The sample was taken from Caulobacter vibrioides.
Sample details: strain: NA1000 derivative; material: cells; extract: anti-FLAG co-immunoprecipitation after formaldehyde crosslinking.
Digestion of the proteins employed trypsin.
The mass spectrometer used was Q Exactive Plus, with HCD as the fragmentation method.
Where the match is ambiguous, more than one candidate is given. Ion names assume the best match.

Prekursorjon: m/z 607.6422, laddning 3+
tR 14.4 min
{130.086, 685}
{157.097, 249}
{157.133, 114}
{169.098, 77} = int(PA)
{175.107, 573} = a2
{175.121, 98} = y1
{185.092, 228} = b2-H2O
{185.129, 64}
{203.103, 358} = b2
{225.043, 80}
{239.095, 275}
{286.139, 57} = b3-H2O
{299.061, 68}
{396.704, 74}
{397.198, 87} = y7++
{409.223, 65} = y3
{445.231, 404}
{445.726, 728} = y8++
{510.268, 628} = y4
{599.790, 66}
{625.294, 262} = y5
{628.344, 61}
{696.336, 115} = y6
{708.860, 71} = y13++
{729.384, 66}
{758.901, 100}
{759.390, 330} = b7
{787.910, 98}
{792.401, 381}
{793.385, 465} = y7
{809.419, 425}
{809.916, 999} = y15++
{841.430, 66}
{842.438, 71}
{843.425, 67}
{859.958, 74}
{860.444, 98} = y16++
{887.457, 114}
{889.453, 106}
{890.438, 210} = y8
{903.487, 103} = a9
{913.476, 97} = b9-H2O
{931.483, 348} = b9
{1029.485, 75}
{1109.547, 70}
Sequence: TTTTTRPATPPAN[+0.9840]TYAR
Assignment confidence: 0.98
Chemical formula: C77H125N23O28 | Calculated monoisotopic mass: 1819.9064 Da | Intensity explained: 61% | Bonds covered: 11 of 16 | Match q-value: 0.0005 | Stretches of unproven order: T5-P7, A8-T9, Y15-A16